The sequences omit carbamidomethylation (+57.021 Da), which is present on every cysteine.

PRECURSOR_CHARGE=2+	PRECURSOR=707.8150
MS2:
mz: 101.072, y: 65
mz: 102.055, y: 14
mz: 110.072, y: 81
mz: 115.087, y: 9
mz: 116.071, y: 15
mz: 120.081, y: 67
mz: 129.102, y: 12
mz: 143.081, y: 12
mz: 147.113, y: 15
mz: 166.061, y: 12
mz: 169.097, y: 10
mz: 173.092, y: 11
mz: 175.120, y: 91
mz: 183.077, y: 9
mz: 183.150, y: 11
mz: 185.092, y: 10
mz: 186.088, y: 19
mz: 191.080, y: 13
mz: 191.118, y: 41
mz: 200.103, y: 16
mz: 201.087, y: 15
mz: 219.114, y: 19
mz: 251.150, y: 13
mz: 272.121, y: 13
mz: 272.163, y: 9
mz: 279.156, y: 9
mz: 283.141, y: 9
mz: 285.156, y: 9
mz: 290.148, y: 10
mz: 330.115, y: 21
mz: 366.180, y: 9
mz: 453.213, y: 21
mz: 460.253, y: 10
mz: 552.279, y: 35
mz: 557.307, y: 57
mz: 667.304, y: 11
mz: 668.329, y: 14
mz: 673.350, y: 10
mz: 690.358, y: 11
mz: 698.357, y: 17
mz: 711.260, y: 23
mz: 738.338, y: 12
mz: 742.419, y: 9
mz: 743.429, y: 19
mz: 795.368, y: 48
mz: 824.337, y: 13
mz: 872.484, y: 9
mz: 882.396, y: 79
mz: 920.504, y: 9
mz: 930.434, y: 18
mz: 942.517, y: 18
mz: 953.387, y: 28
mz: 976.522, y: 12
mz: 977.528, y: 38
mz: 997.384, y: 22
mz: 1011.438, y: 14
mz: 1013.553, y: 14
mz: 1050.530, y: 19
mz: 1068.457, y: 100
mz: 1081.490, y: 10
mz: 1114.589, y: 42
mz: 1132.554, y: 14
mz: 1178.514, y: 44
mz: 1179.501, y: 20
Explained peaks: {"175.12": "y1 +R", "290.15": "y2 +D", "453.21": "y3 +Y", "552.28": "y4 +V", "667.30": "y5 +D", "738.34": "y6 +A", "795.37": "y7 +G", "882.40": "y8 +S", "1011.44": "y9 +E", "1068.46": "y10 +G", "219.11": "b2 +FA", "1178.51": "y11-H2O", "1179.50": "y11-NH3", "191.12": "a2", "186.09": "internal QG", "200.10": "internal AQ", "101.07": "imm Q", "102.06": "imm E", "120.08": "imm F"}
Call: FAQGESGADVYDR
P(correct): 0.99
Competing matches: none
Modifications: none; Precursor mass error: -0.4 ppm; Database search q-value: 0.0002; Protein match: Phosphoserine phosphatase 1 (pspA2, A0ABY3YWS5); Observed mass: 1413.615 Da; Order taken from the database: F1-A2

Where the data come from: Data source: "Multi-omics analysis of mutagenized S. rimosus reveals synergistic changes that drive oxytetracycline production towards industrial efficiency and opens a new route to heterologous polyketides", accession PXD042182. The sample was obtained from Streptomyces rimosus subsp. rimosus. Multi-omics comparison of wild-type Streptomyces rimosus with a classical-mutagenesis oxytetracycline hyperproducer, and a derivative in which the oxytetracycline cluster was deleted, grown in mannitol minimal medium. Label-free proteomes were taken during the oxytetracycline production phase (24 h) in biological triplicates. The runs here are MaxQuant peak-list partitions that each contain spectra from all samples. enzyme=trypsin. Analysis was carried out on Q Exactive HF. Fragments with a clear isotope pattern were recalculated as singly charged ions.